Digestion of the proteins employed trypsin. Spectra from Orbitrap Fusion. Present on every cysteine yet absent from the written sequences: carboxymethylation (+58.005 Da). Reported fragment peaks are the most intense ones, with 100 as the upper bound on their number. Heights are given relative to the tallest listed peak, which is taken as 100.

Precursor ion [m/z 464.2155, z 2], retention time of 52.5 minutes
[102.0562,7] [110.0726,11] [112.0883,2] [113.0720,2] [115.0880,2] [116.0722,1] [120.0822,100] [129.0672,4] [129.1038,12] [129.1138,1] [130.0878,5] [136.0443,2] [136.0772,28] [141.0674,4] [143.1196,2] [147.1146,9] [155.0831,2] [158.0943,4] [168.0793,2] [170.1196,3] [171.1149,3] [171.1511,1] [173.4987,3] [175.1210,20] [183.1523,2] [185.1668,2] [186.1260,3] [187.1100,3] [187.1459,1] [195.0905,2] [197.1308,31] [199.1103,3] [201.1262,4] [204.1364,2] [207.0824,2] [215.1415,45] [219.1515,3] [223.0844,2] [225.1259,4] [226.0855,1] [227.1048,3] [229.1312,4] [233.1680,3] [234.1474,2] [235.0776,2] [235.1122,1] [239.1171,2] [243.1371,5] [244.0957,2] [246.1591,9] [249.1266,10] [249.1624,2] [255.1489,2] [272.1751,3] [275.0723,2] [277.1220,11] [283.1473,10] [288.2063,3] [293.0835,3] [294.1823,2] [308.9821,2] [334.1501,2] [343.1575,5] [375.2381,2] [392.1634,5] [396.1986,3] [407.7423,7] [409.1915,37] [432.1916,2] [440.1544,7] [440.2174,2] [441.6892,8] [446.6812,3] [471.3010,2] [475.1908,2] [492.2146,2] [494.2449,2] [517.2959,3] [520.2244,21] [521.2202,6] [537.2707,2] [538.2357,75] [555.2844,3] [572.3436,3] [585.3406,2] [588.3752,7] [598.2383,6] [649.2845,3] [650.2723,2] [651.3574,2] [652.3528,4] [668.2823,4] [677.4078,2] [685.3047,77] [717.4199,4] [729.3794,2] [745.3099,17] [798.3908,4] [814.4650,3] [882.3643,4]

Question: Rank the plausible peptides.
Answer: ELFEM[Dioxidation]AR
Estimated confidence: fairly confident, 90%

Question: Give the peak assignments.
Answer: 102.0562 a1; 112.0883 Imm-R-NH3; 120.0822 Imm-F; 129.1138 Imm-R; 158.0943 y1-NH3; 175.1210 y1; 207.0824 internal M[Dioxidation]A-CO; 215.1415 a2; 225.1259 b2-H2O; 229.1312 y2-NH3; 235.0776 internal M[Dioxidation]A; 243.1371 b2; 246.1591 y2; 249.1266 internal FE-CO; 275.0723 internal EM[Dioxidation]-H2O; 277.1220 internal FE; 293.0835 internal EM[Dioxidation]; 334.1501 y5-H2O^2+; 343.1575 y5^2+; 392.1634 y3-NH3; 409.1915 y3; 440.1544 internal FEM[Dioxidation]; 520.2244 y4-H2O; 538.2357 y4; 668.2823 y5-NH3; 685.3047 y5; 798.3908 y6